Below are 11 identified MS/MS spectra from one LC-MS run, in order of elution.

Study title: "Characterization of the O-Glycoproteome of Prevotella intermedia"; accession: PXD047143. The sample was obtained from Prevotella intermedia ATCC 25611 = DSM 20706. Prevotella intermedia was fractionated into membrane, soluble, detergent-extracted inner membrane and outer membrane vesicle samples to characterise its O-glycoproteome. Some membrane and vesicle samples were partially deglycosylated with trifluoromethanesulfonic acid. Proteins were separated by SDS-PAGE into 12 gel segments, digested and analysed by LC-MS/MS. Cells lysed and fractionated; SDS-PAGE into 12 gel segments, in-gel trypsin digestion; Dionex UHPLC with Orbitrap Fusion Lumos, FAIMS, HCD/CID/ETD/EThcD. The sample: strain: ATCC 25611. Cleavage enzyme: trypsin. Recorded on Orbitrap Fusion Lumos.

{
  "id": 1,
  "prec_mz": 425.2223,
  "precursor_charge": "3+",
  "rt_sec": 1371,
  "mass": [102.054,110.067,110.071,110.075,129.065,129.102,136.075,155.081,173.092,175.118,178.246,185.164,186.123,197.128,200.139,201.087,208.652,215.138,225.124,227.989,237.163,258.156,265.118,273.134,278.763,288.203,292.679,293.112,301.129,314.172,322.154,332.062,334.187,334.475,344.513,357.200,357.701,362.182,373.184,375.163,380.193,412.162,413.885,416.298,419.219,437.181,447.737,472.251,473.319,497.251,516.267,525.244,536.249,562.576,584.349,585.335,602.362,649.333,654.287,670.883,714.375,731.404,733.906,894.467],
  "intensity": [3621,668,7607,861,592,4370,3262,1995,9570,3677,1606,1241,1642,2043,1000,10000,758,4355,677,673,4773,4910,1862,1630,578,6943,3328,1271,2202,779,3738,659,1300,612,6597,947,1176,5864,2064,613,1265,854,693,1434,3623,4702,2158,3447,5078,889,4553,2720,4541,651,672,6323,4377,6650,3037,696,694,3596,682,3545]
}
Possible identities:
1) ELHYEEGKLR - high
Peak labels:
- a1, 102.054
- H immonium, 110.071
- Y immonium, 136.075
- y1, 175.118
- internal-GK, 186.123
- y3-NH3++, 200.139
- y3++, 208.652
- a2, 215.138
- b2-H2O, 225.124
- y4++, 237.163
- internal-YE-CO, 265.118
- internal-HY-CO, 273.134
- y2, 288.203
- y5-H2O++, 292.679
- internal-YE, 293.112
- internal-HY, 301.129
- y8+++, 344.513
- y6-H2O++, 357.200
- b3-H2O, 362.182
- b3, 380.193
- y3, 416.298
- p-H2O+++, 419.219
- y7++, 447.737
- y4, 473.319
- y8++, 516.267
- b4-H2O, 525.244
- y5-H2O, 584.349
- y5-NH3, 585.335
- y5, 602.362
- b5-H2O, 654.287
- y6-NH3, 714.375
- y6, 731.404
- y7, 894.467
Likely also present: AELVDM(ox)R, 2+, precursor 425.21. Ions: b2 201.087, b3 314.172, y2 322.154, y3 437.181, y4 536.249, y5 649.333

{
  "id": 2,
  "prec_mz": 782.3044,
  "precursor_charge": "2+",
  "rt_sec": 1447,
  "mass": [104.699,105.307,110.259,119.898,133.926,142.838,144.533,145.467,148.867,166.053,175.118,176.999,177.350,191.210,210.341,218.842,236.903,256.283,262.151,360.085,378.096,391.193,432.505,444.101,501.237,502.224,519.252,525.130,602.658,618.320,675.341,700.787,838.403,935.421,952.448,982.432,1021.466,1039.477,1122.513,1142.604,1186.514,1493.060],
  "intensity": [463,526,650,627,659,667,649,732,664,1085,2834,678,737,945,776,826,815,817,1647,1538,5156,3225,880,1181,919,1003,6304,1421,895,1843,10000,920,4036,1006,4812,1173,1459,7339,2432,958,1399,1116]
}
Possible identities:
1) DDM(ox)M(ox)SNYGVQSER - high
Peak labels:
- y1, 175.118
- b3-H2O, 360.085
- b3, 378.096
- y3, 391.193
- y4-H2O, 501.237
- y4-NH3, 502.224
- y4, 519.252
- b4, 525.130
- y5, 618.320
- y6, 675.341
- y7, 838.403
- y8-NH3, 935.421
- y8, 952.448
- y9-H2O, 1021.466
- y9, 1039.477
- y10-CH4SO, 1122.513
- y10, 1186.514

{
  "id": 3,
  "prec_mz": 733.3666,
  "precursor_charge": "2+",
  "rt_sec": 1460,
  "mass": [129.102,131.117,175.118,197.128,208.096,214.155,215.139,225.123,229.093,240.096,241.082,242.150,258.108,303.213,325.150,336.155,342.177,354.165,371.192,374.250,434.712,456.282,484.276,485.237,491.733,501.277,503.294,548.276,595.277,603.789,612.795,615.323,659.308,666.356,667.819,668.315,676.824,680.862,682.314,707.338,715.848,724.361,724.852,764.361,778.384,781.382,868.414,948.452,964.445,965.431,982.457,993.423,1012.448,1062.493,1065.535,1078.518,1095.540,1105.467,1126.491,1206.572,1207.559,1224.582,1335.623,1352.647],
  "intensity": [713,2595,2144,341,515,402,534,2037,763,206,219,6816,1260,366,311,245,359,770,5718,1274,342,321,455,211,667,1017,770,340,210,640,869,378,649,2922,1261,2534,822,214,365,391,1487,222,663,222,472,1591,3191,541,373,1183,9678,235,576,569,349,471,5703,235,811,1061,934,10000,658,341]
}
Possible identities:
1) LQEINSDYEAKR - high
Peak labels:
- y1, 175.118
- a2, 214.155
- b2-NH3, 225.123
- internal-QE-H2O, 240.096
- b2, 242.150
- internal-QE, 258.108
- y2, 303.213
- b3-NH3, 354.165
- b3, 371.192
- y3, 374.250
- y7++, 434.712
- a4, 456.282
- b4, 484.276
- internal-QEIN, 485.237
- y8++, 491.733
- y4, 503.294
- y9++, 548.276
- y10-H2O++, 603.789
- y10++, 612.795
- y5, 666.356
- y11-H2O++, 667.819
- y11++, 676.824
- p-H2O++, 724.361
- p-NH3++, 724.852
- y6-NH3, 764.361
- y6, 781.382
- y7, 868.414
- y8-H2O, 964.445
- y8-NH3, 965.431
- y8, 982.457
- y9-NH3, 1078.518
- y9, 1095.540
- y10-H2O, 1206.572
- y10-NH3, 1207.559
- y10, 1224.582
- y11-NH3, 1335.623
- y11, 1352.647
Likely also present: NNLNSM(ox)YNPQTR, 2+, precursor 734.33. Ions: b2 229.093, b3 342.177, y4 501.277, y5 615.323, y6 778.384, y8 1012.448, y9 1126.491

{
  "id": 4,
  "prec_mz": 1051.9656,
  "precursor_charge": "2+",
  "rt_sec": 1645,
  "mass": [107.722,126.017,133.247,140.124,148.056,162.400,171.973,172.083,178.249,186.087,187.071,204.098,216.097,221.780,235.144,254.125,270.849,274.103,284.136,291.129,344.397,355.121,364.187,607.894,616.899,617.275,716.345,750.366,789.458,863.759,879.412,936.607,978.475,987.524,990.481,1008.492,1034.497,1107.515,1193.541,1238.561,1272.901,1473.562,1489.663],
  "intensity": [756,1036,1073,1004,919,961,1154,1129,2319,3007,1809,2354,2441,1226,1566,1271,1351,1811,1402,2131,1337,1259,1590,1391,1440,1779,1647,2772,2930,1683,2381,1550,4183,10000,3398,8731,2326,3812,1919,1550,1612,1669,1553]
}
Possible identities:
1) YVTKEEEVETETSAESSQG - fairly high
Peak labels:
- y2-H2O, 186.087
- y2-NH3, 187.071
- y2, 204.098
- a2, 235.144
- y3-NH3, 274.103
- y3, 291.129
- b3, 364.187
- b6, 750.366
- b7, 879.412
- b8, 978.475
- b9, 1107.515

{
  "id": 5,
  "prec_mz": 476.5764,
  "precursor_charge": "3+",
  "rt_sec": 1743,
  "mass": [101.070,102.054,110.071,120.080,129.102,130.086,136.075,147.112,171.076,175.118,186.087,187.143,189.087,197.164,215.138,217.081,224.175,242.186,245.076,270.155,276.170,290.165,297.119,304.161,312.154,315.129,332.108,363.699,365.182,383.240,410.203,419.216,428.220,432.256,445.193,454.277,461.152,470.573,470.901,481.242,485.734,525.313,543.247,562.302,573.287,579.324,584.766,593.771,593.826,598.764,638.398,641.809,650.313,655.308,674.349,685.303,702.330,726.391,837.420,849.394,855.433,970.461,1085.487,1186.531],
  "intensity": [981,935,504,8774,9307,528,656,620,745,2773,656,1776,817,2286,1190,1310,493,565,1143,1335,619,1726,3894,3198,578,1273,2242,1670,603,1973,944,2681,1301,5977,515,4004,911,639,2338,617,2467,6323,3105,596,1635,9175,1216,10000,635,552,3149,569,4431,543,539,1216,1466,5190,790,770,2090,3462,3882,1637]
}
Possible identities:
1) KLTDDEFFKER - high
Peak labels:
- E immonium, 102.054
- F immonium, 120.080
- y1, 175.118
- internal-LT-CO, 187.143
- internal-TD-CO, 189.087
- internal-LT, 215.138
- internal-TD, 217.081
- b2-H2O, 224.175
- b2, 242.186
- internal-DE, 245.076
- internal-FK, 276.170
- y4++, 290.165
- y2, 304.161
- internal-TDD, 332.108
- y5++, 363.699
- y6-H2O++, 419.216
- y6++, 428.220
- y3, 432.256
- internal-LTDD, 445.193
- internal-TDDE, 461.152
- p-H2O+++, 470.573
- p-NH3+++, 470.901
- y7++, 485.734
- y8++, 543.247
- y4-NH3, 562.302
- b5, 573.287
- y4, 579.324
- y9-H2O++, 584.766
- y9++, 593.771
- y10++, 650.313
- b6-NH3, 685.303
- b6, 702.330
- y5, 726.391
- y6-H2O, 837.420
- b7, 849.394
- y6, 855.433
- y7, 970.461
- y8, 1085.487
- y9, 1186.531

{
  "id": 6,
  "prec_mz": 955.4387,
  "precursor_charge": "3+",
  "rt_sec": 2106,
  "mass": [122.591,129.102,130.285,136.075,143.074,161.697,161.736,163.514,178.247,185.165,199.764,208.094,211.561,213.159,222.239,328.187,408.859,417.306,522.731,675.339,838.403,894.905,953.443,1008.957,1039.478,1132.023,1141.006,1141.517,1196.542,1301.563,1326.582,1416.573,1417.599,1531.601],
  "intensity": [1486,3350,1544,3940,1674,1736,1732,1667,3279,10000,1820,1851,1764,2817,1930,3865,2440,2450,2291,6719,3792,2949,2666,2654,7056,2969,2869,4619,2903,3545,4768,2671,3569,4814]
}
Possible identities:
1) VIDEQTYIDKKDDMMSNYGVQSER - fairly high
Peak labels:
- Y immonium, 136.075
- a2, 185.165
- b2, 213.159
- b3, 328.187
- y6, 675.339
- y7, 838.403
- y9, 1039.478
- y11, 1301.563
- y22++, 1326.582
- y12, 1416.573
- y13, 1531.601

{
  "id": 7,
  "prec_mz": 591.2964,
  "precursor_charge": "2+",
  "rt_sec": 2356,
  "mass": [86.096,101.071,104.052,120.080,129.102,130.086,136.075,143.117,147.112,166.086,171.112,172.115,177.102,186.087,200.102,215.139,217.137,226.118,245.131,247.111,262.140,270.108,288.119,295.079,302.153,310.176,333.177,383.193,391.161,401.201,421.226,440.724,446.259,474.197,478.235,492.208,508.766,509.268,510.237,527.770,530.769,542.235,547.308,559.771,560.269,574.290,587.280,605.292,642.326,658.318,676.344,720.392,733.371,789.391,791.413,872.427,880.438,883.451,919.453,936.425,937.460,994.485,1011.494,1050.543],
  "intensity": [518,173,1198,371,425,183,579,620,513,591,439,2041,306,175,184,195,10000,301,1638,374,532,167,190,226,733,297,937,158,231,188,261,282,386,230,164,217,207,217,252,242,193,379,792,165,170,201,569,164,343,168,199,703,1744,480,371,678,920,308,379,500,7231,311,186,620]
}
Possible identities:
1) MIGFGETIADK - high
Peak labels:
- L/I immonium, 86.096
- M immonium, 104.052
- F immonium, 120.080
- y1-H2O, 129.102
- y1-NH3, 130.086
- internal-IG-CO, 143.117
- y1, 147.112
- internal-IG, 171.112
- internal-TI, 215.139
- a2, 217.137
- b2, 245.131
- y2, 262.140
- internal-GET-H2O, 270.108
- internal-GET, 288.119
- b3, 302.153
- y3, 333.177
- internal-GFGE, 391.161
- internal-GETI, 401.201
- y8++, 440.724
- y4, 446.259
- y5, 547.308
- y6, 676.344
- y7, 733.371
- y8, 880.438
- y9-H2O, 919.453
- y9, 937.460
- y10, 1050.543

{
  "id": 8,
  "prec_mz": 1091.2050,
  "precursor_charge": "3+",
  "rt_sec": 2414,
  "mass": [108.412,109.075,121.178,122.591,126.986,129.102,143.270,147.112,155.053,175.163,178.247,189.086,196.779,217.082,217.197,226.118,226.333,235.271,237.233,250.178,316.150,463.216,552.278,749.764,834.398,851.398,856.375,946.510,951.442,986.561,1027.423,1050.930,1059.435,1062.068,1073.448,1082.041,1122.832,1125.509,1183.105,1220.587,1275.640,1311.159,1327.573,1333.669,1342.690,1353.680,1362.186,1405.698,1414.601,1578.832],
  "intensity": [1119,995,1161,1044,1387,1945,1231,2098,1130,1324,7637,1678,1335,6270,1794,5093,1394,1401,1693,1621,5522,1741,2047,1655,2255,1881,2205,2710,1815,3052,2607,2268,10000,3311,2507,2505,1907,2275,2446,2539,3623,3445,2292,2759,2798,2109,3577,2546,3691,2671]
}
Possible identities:
1) SEVFSTAADNQTEVTIHVLQGERPMAAQNK - fairly high
Peak labels:
- y1-H2O, 129.102
- y1, 147.112
- a2, 189.086
- b2, 217.082
- b3, 316.150
- b4, 463.216
- y17++, 946.510
- y23++, 1275.640
- y24++, 1311.159
- y12, 1342.690

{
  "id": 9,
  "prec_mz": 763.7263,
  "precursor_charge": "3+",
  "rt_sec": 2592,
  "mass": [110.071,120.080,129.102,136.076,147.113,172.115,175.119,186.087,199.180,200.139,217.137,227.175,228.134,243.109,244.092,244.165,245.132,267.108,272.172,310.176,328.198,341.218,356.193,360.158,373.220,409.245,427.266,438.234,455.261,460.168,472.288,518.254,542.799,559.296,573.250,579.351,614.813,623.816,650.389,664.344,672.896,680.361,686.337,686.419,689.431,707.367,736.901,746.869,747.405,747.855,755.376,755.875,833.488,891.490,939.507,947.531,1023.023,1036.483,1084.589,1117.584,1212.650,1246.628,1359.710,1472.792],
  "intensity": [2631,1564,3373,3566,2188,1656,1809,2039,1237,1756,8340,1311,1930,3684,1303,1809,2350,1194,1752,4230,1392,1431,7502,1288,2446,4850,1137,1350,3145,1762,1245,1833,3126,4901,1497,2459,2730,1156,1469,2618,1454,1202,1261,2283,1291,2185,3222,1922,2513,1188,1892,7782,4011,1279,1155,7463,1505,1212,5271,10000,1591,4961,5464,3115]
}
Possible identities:
1) MLDTENIIIEPESDKSSVLR - fairly high
Peak labels:
- y1, 175.119
- a2, 217.137
- b2, 245.132
- internal-NII, 341.218
- b3, 360.158
- internal-DTEN, 460.168
- y10++, 559.296
- y11-H2O++, 614.813
- y11++, 623.816
- y12++, 680.361
- y6, 689.431
- y13++, 736.901
- y8, 891.490
- y18++, 1023.023
- y10, 1117.584
- y11, 1246.628
- y12, 1359.710
- y13, 1472.792

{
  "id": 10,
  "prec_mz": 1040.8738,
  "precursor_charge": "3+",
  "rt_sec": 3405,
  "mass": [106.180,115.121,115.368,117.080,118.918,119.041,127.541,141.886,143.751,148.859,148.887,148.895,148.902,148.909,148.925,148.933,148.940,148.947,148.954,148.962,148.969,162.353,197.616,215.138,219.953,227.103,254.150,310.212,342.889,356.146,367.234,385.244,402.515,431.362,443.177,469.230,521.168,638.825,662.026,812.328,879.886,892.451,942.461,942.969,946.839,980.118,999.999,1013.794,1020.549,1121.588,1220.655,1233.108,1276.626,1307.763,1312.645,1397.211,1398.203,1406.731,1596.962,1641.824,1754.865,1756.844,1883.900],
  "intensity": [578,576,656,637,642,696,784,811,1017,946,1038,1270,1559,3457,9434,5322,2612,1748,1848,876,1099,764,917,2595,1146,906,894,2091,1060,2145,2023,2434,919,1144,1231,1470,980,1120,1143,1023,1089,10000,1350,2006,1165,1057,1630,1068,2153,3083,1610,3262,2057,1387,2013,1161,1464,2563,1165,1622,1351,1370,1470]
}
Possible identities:
1) LTIGLASPEEILENSFGEVTKPETINYR - fairly high
Peak labels:
- b2, 215.138
- b3-H2O, 310.212
- internal-PEE, 356.146
- b4-H2O, 367.234
- b4, 385.244
- internal-SPEE, 443.177
- internal-PEEI, 469.230
- y7, 892.451
- y16++, 942.461
- y16++ isotope, 942.969
- y8, 1020.549
- y9, 1121.588
- y10, 1220.655
- y21++, 1233.108
- y22++, 1276.626
- y25++, 1397.211
- y12, 1406.731
- y15, 1754.865
- y16, 1883.900

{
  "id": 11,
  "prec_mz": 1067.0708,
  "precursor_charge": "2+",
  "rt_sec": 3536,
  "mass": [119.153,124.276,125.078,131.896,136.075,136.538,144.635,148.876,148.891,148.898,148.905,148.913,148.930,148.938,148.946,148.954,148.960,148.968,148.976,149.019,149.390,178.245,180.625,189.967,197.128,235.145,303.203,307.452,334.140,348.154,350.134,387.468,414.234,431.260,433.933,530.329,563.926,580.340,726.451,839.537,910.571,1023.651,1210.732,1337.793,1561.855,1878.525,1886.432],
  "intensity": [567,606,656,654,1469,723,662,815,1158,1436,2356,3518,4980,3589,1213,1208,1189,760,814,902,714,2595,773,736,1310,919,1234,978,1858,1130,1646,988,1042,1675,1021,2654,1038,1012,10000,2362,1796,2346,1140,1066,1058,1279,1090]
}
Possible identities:
1) VYADFAEQWLAIPVVQGVK - fairly high
Peak labels:
- Y immonium, 136.075
- a2, 235.145
- y3, 303.203
- internal-ADF, 334.140
- internal-FAE, 348.154
- internal-YAD, 350.134
- y4-NH3, 414.234
- y4, 431.260
- y5, 530.329
- y7, 726.451
- y8, 839.537
- y9, 910.571
- y10, 1023.651
- y12, 1337.793